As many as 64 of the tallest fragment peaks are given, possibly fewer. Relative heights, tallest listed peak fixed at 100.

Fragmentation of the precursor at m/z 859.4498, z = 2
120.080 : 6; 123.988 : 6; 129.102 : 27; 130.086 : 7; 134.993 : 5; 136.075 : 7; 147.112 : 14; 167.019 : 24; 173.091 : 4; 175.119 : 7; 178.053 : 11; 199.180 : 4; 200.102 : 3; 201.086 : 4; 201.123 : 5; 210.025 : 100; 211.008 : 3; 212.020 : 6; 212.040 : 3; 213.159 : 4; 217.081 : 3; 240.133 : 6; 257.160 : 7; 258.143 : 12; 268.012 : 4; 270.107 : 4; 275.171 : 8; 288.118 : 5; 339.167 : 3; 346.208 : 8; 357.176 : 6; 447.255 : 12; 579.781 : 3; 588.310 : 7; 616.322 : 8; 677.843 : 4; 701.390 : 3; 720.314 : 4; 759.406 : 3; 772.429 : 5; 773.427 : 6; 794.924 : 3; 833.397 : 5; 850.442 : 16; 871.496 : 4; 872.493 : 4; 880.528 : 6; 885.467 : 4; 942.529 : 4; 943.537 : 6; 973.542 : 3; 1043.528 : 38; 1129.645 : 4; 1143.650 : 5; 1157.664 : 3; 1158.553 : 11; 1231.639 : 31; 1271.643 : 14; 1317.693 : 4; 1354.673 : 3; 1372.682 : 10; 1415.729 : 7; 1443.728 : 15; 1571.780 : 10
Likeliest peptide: EASLC(cam)ALRQEITAQK
Estimated confidence: 99%
Runners-up: none found
Formula: C71H124N22O25S
Calculated mass: 1716.8829 Da
Precursor mass error: +1.3 ppm
Explained intensity: 39%
Backbone bonds with an ion: 11 of 14
Organism: Mus musculus
Observed mass: 1716.885 Da
Fragment matches:
ion	m/z
y1-H2O	129.10
y1-NH3	130.09
y1	147.11
a2	173.09
b2	201.09
y2-H2O	257.16
y2-NH3	258.14
b3-H2O	270.11
y2	275.17
b3	288.12
y3	346.21
y4	447.26
b10++	579.78
b12-H2O++	677.84
y13++	759.41
y14++	794.92
precursor-H2O++	850.44
y8	973.54
y10	1157.66
b10	1158.55
b11	1271.64
y11	1317.69
b12-H2O	1354.67
b12	1372.68
a13	1415.73
b13	1443.73
b14	1571.78

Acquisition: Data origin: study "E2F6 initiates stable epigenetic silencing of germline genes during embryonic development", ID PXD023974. Sample species: Mus musculus. Recorded for this sample: strain: E14TG2a embryonic stem cells; material: nuclear extract; genotype: 3xHA-E2F6 expressing; treatment: anti-HA immunoprecipitation. Mass spectrometer used: Q Exactive Plus.